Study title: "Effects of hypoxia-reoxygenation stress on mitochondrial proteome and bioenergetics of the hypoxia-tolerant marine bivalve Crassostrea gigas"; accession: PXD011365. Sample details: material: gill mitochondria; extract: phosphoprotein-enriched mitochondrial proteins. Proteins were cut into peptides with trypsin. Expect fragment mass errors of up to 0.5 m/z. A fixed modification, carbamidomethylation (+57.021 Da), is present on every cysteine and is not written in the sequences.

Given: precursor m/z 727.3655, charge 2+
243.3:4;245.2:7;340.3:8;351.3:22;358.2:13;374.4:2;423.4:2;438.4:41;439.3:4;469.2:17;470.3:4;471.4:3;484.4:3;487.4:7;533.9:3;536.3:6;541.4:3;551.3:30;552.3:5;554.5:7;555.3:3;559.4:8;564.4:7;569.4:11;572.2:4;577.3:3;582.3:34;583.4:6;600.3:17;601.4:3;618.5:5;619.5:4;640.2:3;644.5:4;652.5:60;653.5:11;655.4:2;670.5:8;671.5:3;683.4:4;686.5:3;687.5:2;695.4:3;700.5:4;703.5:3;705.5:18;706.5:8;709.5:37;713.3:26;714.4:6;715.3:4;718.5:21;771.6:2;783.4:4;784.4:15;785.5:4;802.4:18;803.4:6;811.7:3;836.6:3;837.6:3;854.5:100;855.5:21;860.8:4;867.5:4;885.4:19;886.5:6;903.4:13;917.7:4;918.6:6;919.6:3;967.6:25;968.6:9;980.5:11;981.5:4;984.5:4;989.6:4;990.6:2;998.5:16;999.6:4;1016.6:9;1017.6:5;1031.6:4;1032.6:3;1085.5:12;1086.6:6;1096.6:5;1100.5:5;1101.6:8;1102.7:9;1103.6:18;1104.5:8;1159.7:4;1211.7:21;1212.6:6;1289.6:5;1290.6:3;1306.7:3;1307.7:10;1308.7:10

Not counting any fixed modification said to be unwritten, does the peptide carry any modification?
No modification to report.

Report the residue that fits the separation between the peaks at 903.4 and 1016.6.
Delta = 113.2; match: leucine or isoleucine (L/I) (residue mass 113.1).

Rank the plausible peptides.
1. ELDELMATLSGFK - 99%

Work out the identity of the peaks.
243.3 → b2
340.3 → b3-H2O
351.3 → y3
358.2 → b3
438.4 → y4
439.3 → y4 M+1
469.2 → b4-H2O
470.3 → b4-H2O M+1
487.4 → b4
551.3 → y5
552.3 → y5 M+1
582.3 → b5-H2O
583.4 → b5-H2O M+1
600.3 → b5
601.4 → b5 M+1
652.5 → y6
653.5 → y6 M+1
705.5 → y7-H2O
713.3 → b6-H2O
714.4 → b6-H2O M+1
718.5 → p-H2O 2+
784.4 → b7-H2O
785.5 → b7-H2O M+1
802.4 → b7
803.4 → b7 M+1
836.6 → y8-H2O
854.5 → y8
855.5 → y8 M+1
885.4 → b8-H2O
886.5 → b8-H2O M+1
903.4 → b8
967.6 → y9
968.6 → y9 M+1
998.5 → b9-H2O
999.6 → b9-H2O M+1
1016.6 → b9
1017.6 → b9 M+1
1096.6 → y10
1103.6 → b10
1104.5 → b10 M+1
1211.7 → y11
1212.6 → y11 M+1
1289.6 → b12-H2O
1290.6 → b12-H2O M+1
1306.7 → y12-H2O
1307.7 → b12
1308.7 → b12 M+1

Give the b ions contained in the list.
b2, b3, b4, b5, b7, b8, b9, b10 and b12.